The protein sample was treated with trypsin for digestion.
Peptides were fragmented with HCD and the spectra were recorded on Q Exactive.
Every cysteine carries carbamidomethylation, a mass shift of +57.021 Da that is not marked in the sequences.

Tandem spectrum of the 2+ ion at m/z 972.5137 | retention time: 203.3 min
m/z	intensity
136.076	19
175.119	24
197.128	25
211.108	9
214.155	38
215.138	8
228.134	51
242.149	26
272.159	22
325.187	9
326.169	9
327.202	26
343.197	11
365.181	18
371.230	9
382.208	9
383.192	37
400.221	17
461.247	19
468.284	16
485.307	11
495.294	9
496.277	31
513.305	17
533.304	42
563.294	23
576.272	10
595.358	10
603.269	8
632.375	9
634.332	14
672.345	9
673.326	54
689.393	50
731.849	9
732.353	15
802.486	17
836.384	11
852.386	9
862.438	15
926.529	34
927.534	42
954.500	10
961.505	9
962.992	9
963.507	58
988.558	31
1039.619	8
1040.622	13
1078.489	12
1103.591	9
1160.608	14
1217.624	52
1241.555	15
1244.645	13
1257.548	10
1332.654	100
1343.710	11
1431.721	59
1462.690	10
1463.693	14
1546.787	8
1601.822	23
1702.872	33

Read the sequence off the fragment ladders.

Precursor m/z 972.5137 at 2+ works out to 1943.013 Da neutral mass.

y series from the C-terminal end, starting value H2O + H+ (19.018):
y1 175.119: +156.101 = R
y(n) 533.304: +358.185 = unidentified residues
y(n) 632.375: +99.071 = V
y(n) 689.393: +57.018 = G
y(n) 802.486: +113.093 = L/I
y(n) 988.558: +186.072 = W
y(n) 1103.591: +115.033 = D
y(n) 1160.608: +57.017 = G
y(n) 1217.624: +57.016 = G
y(n) 1332.654: +115.030 = D
y(n) 1431.721: +99.067 = V
y(n) 1601.822: +170.101 = maybe A + V, or G + L/I; order not shown
y(n) 1702.872: +101.050 = T
End of the y ladder to MH+: 241.15 = maybe L/I + Q; order not shown

The b ions, taken from the N-terminus, build up from a proton (1.007):
b2 242.149: +241.142 = maybe L/I + Q; order not shown
b3 343.197: +101.048 = T
b4 400.221: +57.024 = G
b5 513.305: +113.084 = L/I

The steps fix [241.142]TGLVDGGDWLGV[358.185]R, where a mass stands for residues that they leave open. L = Leu or Ile.

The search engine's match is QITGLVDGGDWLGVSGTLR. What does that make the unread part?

QI accounts for the 241.142 gap (calc. 241.143).
SGTL accounts for the 358.185 gap (calc. 358.185).
Total: 1943.011 Da calculated, 1943.013 Da from the precursor.

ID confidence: near certain
Peak annotations: y1 = 175.119, int. IT-H2O = 197.128, a2 = 214.155, int. IT = 215.138, b2 = 242.149, int. ITG = 272.159, b3-H2O = 325.187, b3-NH3 = 326.169, b3 = 343.197, int. TGLV = 371.230, b4-H2O = 382.208, b4-NH3 = 383.192, b4 = 400.221, a5 = 485.307, b5-H2O = 495.294, b5-NH3 = 496.277, b5 = 513.305, y5 = 533.304, y6 = 632.375, y7 = 689.393, y8 = 802.486, parent-H2O++ = 963.507, y9 = 988.558, y10 = 1103.591, y11 = 1160.608, y12 = 1217.624, y13 = 1332.654, y14 = 1431.721, y16 = 1601.822, y17 = 1702.872